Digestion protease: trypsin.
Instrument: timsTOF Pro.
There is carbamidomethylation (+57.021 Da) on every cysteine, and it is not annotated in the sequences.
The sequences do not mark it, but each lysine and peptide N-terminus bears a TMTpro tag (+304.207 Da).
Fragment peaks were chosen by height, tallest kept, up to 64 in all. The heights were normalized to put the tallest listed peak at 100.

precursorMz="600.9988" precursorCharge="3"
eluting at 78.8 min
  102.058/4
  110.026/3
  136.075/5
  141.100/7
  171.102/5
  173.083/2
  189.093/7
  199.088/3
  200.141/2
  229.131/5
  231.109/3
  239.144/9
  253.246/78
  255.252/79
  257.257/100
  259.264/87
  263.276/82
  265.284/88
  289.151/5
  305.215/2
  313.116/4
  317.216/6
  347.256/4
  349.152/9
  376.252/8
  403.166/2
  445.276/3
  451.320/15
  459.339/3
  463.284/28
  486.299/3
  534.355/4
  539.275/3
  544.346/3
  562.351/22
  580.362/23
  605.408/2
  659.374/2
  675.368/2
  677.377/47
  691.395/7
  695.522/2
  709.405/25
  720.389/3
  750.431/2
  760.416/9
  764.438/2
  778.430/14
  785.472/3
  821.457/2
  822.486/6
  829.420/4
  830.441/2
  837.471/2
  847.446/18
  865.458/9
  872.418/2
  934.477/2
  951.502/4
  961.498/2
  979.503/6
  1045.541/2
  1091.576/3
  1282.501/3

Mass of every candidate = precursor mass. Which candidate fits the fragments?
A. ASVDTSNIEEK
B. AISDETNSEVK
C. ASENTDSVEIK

Best fit: A
Matches among the b and y ions: 11 for A, 3 for B and 3 for C.

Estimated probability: 99%
Fragment annotation: 677.38 = b4, 463.28 = b2, 709.41 = y3, 580.36 = y2, 562.35 = b3, 847.45 = b6-H2O, 451.32 = y1, 778.43 = b5, 760.42 = b5-H2O, 865.46 = b6, 376.25 = b1, 691.40 = y3-H2O, 979.50 = b7, 822.49 = y4, 951.50 = a7, 534.36 = a3, 544.35 = b3-H2O, 445.28 = b2-H2O, 750.43 = a5, 659.37 = b4-H2O, 305.22 = tag ion, 961.50 = b7-H2O